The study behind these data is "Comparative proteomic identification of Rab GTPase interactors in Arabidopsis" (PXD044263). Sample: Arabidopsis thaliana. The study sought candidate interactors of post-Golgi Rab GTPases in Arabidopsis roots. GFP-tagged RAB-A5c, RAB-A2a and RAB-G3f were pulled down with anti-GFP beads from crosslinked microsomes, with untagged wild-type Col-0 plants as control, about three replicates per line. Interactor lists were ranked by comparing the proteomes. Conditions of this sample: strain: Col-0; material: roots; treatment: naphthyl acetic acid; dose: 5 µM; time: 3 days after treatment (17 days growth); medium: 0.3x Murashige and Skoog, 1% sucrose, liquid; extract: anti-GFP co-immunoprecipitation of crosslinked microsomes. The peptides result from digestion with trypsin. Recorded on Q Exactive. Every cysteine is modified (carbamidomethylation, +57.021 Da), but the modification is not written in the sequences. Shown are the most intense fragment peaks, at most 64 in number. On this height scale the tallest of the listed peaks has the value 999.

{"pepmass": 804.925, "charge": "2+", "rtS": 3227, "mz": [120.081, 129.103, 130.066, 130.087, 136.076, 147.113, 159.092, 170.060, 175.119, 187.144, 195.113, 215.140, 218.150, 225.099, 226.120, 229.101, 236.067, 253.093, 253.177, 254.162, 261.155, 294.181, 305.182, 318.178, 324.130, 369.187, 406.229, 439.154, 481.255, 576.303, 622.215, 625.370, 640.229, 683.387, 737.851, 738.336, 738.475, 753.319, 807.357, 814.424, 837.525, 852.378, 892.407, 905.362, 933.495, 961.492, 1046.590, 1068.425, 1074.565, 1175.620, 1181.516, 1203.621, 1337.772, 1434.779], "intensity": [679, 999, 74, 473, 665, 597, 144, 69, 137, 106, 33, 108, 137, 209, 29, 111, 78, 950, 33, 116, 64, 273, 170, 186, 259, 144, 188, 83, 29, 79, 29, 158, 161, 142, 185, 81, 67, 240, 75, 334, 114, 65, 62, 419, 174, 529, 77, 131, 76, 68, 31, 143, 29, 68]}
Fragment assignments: 147.113 y1+, 218.150 y2+, 305.182 y3+, 406.229 y4+, 683.387 b6+, 814.424 b7+, 961.492 b8+, 481.255 b8++, 1203.621 b10+, 129.103 y1-H2O+, 130.087 y1-NH3+, 933.495 a8+, 1175.620 a10+, 120.081 Imm-F
Suggested sequence: ARELNVMFIETSAK
Probability: 99%
PTMs: none
Chemical formula: C70H117N19O22S
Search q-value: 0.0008
Protein: Ras-related protein RABH1b (RABH1B, O80501)